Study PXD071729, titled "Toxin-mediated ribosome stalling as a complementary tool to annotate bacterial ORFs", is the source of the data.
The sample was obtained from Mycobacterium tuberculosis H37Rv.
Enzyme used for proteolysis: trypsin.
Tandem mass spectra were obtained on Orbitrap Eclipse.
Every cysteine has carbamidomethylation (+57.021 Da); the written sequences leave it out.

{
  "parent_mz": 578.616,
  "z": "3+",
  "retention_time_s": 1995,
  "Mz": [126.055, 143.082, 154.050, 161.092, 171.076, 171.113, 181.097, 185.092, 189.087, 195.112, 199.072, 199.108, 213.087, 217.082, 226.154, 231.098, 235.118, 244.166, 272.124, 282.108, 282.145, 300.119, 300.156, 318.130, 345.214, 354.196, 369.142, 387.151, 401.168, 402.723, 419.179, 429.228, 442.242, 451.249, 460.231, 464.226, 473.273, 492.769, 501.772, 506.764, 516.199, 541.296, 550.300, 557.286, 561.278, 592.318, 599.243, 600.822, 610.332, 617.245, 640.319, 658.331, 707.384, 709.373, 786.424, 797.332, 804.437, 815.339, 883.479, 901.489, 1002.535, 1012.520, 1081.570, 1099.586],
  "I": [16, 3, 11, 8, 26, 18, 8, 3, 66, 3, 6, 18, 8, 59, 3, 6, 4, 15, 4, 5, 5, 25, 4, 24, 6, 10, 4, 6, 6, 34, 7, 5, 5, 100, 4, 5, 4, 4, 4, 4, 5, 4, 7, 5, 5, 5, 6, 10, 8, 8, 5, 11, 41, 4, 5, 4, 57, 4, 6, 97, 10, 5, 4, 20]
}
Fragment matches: y2 +PK = 244.166 | y3 +T = 345.214 | y4 +Q = 473.273 | y5 +H = 610.332 | y6 +P = 707.384 | y6++ = 354.196 | y7 +P = 804.437 | y7++ = 402.723 | y8 +P = 901.489 | y8++ = 451.249 | y9 +T = 1002.535 | y9++ = 501.772 | y10 +P = 1099.586 | y10++ = 550.300 | y11++ +T = 600.822 | b2 +SE = 217.082 | b3 +T = 318.130 | y2-H2O = 226.154 | y5-H2O = 592.318 | y7-H2O = 786.424 | y8-H2O = 883.479 | y8-H2O++ = 442.242 | y9-H2O++ = 492.769 | y10-H2O++ = 541.296 | b2-H2O = 199.072 | b3-H2O = 300.119 | b4-H2O = 387.151 | b5-H2O = 516.199 | b6-H2O = 617.245 | b8-H2O = 815.339 | a2 = 189.087 | TP-CO internal = 171.113 | TP-H2O internal = 181.097 | PP internal = 195.112 | TP internal = 199.108 | ET-H2O internal = 213.087 | ET internal = 231.098 | PH internal = 235.118 | TPT-H2O internal = 282.145 | TPT internal = 300.156 | TSET internal = 419.179 | PPPH internal = 429.228 | PPHQ internal = 460.231 | PHQT internal = 464.226 | PPPHQ internal = 557.286 | PPHQT internal = 561.278 | PPPHQT internal = 658.331
Best candidate: SETSETPTPPPHQTPK
Conf.: 99%
Molecular formula: C74H116N20O28
Theoretical neutral mass: 1732.8268 Da
Share of listed intensity explained: 87%
Backbone bonds with an ion: 12 of 15
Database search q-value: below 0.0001
Protein: Conserved hypothetical proline rich protein (Rv3706c, I6X849)
Position in protein: 5-20
Measured neutral mass: 1732.826 Da
Residues the ladder does not order: S1-E2, S4-E5, P15-K16